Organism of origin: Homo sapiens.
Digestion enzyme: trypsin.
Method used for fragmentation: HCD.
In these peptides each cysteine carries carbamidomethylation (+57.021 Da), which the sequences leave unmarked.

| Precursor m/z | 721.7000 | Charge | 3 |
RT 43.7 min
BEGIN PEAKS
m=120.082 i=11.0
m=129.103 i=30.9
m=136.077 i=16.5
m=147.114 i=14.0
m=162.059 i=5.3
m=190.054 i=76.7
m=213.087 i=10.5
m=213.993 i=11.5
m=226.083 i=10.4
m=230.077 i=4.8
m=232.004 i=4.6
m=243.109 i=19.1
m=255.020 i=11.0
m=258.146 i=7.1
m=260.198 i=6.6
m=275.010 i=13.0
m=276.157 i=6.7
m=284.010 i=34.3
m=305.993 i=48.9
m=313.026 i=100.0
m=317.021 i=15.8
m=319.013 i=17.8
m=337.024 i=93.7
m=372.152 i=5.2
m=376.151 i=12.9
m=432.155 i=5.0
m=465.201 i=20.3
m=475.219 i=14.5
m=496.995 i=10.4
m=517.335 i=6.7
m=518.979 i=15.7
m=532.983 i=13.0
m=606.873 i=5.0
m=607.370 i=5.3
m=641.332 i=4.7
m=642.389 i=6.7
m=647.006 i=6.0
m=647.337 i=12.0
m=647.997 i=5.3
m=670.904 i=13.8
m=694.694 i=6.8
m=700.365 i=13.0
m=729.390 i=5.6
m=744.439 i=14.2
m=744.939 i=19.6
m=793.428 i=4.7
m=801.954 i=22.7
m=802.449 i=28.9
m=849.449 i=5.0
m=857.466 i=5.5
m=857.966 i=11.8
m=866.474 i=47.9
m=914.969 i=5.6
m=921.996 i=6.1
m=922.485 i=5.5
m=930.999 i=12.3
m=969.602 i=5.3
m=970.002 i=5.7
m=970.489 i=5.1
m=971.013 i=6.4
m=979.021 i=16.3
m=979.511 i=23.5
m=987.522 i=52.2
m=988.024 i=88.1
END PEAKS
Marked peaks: [(120.082, "imm. F"), (129.103, "y1-18"), (147.114, "y1"), (162.059, "a1"), (190.054, "b1"), (258.146, "y2-18"), (276.157, "y2"), (372.152, "internal NQE"), (432.155, "b3"), (517.335, "y4"), (606.873, "y10(2+)"), (607.370, "y10(2+) 13C"), (670.904, "y11(2+)"), (700.365, "p-64(3+)"), (744.439, "y12(2+)"), (744.939, "y12(2+) 13C"), (793.428, "y13-17(2+)"), (801.954, "y13(2+)"), (802.449, "y13(2+) 13C"), (857.466, "y14-18(2+)"), (857.966, "y14-17(2+)"), (866.474, "y14(2+)"), (921.996, "y15-17(2+)"), (969.602, "y8"), (979.021, "y16-17(2+)"), (987.522, "y16(2+)"), (988.024, "y16(2+) 13C")]
Suggested sequence: [+42.0106]-M[+15.9949]NQEDFQSRPILELKEK 0.99
Elemental formula: C93H151N25O32S
Theoretical neutral mass: 2162.0678 Da
Precursor error: +4.8 ppm
Intensity explained: 46%
Cleavages seen: 10 of 16
From protein: Engulfment and cell motility protein 1 (ELMO1, Q92556)
Protein's organism: Homo sapiens
Order taken from the database: N2-Q3, S8-R9, P10-E13, L14-K15